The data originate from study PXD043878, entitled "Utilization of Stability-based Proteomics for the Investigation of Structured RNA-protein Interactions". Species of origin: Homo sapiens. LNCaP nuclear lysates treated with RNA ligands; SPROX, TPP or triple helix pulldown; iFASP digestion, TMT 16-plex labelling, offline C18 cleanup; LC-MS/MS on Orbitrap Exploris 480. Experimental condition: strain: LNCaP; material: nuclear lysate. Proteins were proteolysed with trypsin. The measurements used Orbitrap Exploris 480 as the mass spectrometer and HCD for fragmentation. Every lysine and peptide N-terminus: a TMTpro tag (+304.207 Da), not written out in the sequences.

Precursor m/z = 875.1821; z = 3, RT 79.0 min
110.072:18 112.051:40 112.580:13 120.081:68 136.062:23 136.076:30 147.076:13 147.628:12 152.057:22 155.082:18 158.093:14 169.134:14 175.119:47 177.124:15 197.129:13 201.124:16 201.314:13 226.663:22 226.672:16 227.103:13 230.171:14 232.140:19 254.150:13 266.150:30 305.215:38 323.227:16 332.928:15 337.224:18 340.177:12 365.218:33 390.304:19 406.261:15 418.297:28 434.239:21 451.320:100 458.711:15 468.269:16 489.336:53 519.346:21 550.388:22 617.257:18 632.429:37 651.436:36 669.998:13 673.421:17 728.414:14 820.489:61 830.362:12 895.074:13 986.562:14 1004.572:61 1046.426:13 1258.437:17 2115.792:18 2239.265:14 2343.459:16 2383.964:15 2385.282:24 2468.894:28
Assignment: LAPSFPSPPAVSIASFVTVK, 90%
Mods: only the fixed ones
Calculated monoisotopic mass: 2622.5282 Da
Precursor error: -1.4 ppm
Matched intensity: 41%
Protein match: Pogo transposable element with ZNF domain (POGZ, Q7Z3K3)
Protein positions: 286-305
Residues whose order the peaks leave open: P3-S4, P6-S7, P8-V17
Matched peaks: 120.081 -> immonium F | 266.150 -> int PPA | 305.215 -> cleaved tag | 365.218 -> int PPAV | 390.304 -> a1 | 418.297 -> b1 | 451.320 -> y1 | 489.336 -> b2 | 550.388 -> y2 | 651.436 -> y3 | 673.421 -> b4 | 820.489 -> b5 | 986.562 -> b7-H2O | 1004.572 -> b7